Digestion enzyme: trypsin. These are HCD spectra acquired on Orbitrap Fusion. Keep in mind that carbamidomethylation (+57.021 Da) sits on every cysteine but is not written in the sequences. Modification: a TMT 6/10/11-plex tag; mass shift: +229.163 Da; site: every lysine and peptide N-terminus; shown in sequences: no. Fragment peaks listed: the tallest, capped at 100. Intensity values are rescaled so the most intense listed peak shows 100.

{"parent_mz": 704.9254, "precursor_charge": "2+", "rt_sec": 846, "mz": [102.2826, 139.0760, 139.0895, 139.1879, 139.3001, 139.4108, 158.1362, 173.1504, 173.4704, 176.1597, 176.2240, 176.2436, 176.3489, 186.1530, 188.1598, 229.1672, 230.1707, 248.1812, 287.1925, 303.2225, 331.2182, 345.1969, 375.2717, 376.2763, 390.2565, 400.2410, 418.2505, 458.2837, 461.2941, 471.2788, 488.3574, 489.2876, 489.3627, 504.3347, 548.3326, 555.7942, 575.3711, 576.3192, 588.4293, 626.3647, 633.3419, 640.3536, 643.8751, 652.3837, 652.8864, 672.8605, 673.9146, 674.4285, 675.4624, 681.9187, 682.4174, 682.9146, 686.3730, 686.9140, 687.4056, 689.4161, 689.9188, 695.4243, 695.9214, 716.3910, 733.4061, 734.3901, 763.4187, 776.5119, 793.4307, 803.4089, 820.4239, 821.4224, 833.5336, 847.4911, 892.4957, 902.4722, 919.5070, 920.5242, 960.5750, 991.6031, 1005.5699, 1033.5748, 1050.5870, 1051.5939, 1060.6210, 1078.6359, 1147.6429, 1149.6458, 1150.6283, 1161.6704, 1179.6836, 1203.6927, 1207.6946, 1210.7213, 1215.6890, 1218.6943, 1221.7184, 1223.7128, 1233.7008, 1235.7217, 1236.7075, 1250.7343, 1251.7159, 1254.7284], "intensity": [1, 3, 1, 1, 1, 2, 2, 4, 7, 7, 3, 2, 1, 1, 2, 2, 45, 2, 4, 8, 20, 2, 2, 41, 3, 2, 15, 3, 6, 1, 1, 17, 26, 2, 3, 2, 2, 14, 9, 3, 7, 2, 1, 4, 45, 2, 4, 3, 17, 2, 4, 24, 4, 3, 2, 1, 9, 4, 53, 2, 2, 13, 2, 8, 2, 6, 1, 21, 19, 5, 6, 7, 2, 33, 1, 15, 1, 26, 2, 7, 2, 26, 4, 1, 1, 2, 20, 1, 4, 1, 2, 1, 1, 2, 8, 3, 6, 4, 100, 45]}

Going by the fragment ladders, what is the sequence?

The precursor, m/z 704.9254 with charge state 2+, has neutral mass 1407.836 Da.

The y ions, taken from the C-terminus, build up from water plus a proton (19.018):
y1 376.2763: +357.2585 = K(+229.16)
y2 489.3627: +113.0864 = L/I
y3 588.4293: +99.0666 = V
y4 675.4624: +87.0331 = S
y5 776.5119: +101.0495 = T
y6 833.5336: +57.0217 = G
y8 991.6031: +158.0695 = a gap that may be A + S, or G + T (this step gives no order)
y9 1078.6359: +87.0328 = S
Intact peptide (MH+) less the final y ion: 330.21 = T with the terminal +229.16

Series: b; read from: N-terminus; start: a proton (1.007):
b1 331.2182: +330.2109 = T with the terminal +229.16
b2 418.2505: +87.0323 = S
b3 489.2876: +71.0371 = A
b4 576.3192: +87.0316 = S
b5 633.3419: +57.0227 = G
b6 734.3901: +101.0482 = T
b7 821.4224: +87.0323 = S
b9 1033.5748: +212.1524 = a gap that may be L/I + V (this step gives no order)
Beyond the last b ion, up to the whole peptide (MH+, less water): 357.26 = K(+229.16)

With a calculated mass of 1407.834 Da, TSASGTSVLK is the matched peptide. Telling L from I takes more than these masses.

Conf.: 99%
Assigned peaks: precursor-H2O++ 695.9214 | intact tag 230.1707 | y1 376.2763 | y2 489.3627 | b9 1033.5748 | y9 1078.6359 | b7 821.4224 | b1 331.2182 | y6 833.5336 | b3 489.2876 | y4 675.4624 | b2 418.2505 | y8 991.6031 | b4 576.3192 | b6 734.3901 | y3 588.4293 | y5 776.5119 | a1 303.2225 | b8-H2O 902.4722 | b5 633.3419 | a3 461.2941 | b7-H2O 803.4089 | a2 390.2565 | a7 793.4307 | b2-H2O 400.2410 | y9-H2O 1060.6210 | b3-H2O 471.2788